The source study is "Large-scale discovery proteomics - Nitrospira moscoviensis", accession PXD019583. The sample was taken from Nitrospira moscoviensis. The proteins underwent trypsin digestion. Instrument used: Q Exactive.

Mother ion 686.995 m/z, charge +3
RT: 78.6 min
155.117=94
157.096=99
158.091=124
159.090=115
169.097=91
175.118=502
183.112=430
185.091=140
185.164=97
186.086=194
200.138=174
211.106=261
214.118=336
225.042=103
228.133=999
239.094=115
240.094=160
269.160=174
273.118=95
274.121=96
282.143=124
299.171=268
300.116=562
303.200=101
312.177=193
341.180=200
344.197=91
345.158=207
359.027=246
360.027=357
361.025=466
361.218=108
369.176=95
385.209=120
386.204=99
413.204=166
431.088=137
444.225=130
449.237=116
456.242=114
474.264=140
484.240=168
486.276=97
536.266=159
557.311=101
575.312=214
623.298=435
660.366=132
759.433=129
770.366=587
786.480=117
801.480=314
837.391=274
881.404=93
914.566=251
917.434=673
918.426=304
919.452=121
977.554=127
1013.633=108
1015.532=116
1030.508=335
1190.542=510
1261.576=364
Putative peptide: LNASPSDLAC(cam)LFFSSHHR, 0.99
Mods: carbamidomethylation on C10 | Explained intensity: 57% | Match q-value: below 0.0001 | Taxon: Nitrospira moscoviensis | Observed mass: 2057.963 Da | Order taken from the database: L1-N2, P5-L8
Fragment ions: internal-SP-CO = 157.096; y1-NH3 = 158.091; y1 = 175.118; internal-SP = 185.091; internal-NA = 186.086; a2 = 200.138; b2-NH3 = 211.106; b2 = 228.133; internal-NAS = 273.118; internal-C(cam)L = 274.121; b3-NH3 = 282.143; b3 = 299.171; internal-PSD = 300.116; y2 = 312.177; internal-LAC(cam) = 345.158; b4-NH3 = 369.176; b4 = 386.204; internal-PSDL = 413.204; y3 = 449.237; internal-PSDLA = 484.240; y4 = 536.266; y5 = 623.298; y6 = 770.366; y14^2 = 837.391; y7 = 917.434; y8 = 1030.508; y9 = 1190.542; y10 = 1261.576